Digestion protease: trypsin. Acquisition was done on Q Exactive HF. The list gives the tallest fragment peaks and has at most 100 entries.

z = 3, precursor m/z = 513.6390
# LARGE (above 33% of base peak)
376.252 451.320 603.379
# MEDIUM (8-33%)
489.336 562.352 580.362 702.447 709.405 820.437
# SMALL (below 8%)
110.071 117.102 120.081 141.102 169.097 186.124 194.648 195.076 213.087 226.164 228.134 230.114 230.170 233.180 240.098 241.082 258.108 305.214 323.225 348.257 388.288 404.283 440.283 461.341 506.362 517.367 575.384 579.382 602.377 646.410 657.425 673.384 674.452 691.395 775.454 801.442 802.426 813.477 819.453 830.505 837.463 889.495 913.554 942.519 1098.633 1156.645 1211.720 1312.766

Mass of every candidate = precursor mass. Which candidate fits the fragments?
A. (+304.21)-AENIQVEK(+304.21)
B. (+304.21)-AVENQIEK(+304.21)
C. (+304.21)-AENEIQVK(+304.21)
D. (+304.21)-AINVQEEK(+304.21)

D, sequence (+304.21)-AINVQEEK(+304.21).

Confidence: 99%
Peak labels:
m/z 226.164: y1++
m/z 228.134: int(IN)
m/z 230.114: int(QE-CO)
m/z 240.098: int(QE-H2O)
m/z 258.108: int(QE)
m/z 305.214: tag ion
m/z 348.257: a1+
m/z 376.252: b1+
m/z 451.320: y1+
m/z 461.341: a2+
m/z 489.336: b2+
m/z 562.352: y2-H2O+
m/z 575.384: a3+
m/z 580.362: y2+
m/z 603.379: b3+
m/z 674.452: a4+
m/z 691.395: y3-H2O+
m/z 702.447: b4+
m/z 709.405: y3+
m/z 813.477: b5-NH3+
m/z 819.453: y4-H2O+
m/z 820.437: y4-NH3+
m/z 830.505: b5+
m/z 837.463: y4+
m/z 942.519: b6-NH3+